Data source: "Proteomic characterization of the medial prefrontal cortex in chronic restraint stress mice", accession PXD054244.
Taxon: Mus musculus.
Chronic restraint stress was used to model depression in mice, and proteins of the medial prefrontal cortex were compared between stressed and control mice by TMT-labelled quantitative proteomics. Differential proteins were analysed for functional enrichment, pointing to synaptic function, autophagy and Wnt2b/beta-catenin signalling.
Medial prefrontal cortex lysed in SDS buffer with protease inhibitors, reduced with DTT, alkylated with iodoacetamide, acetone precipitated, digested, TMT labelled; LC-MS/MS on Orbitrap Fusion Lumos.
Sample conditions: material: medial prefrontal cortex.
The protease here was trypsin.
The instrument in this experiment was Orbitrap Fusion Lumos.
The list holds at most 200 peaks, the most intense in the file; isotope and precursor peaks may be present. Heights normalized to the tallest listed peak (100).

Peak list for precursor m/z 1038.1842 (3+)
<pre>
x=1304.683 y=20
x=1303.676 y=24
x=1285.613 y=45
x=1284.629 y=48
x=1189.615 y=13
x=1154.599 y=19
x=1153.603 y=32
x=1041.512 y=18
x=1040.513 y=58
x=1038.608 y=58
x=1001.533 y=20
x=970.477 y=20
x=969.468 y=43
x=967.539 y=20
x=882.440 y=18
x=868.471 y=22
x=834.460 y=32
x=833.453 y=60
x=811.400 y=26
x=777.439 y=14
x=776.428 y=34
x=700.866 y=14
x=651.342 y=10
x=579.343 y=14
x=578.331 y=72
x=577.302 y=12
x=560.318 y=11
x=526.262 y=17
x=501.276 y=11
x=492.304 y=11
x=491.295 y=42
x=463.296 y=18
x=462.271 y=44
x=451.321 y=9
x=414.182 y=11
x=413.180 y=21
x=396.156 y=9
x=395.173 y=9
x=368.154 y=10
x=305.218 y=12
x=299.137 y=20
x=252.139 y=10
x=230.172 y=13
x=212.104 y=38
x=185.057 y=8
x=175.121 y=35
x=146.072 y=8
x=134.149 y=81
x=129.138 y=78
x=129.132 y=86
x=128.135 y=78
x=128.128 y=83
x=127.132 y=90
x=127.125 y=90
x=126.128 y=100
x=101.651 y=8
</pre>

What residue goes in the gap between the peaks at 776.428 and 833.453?
Here the gap is 57.025, a match for glycine (G) with its residue mass of 57.021.

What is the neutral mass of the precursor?
3111.531 Da. Working: subtract the proton mass 1.00728 from the m/z, then multiply by 3.

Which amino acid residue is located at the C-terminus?
R, arginine.

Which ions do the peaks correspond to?
y1	175.121
y4	462.271
y5	577.302
y7	811.400
y8	882.440
y9	969.468
y10	1040.513
y11	1153.603
y12	1284.629
b1	491.295
b2	578.331
b4	776.428
b5	833.453
b7	1001.533
b9	1189.615
b10	1303.676
b2-H2O	560.318
a1	463.296
int. NP	212.104
int. SNP	299.137
int. SNPN	413.180
int. PNSNI	526.262
cleaved tag	305.218
reporter	126.128
reporter	127.125
reporter	127.132
reporter	128.128
reporter	128.135
reporter	129.132
reporter	129.138
reporter	134.149
int. SNPN 13C	414.182
b5 13C	834.460
y9 13C	970.477
y10 13C	1041.512
y11 13C	1154.599
b10 13C	1304.683

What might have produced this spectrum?
  [TMTpro]-WSPTGPATSNPNSNIMLASASFDSTVR (confident)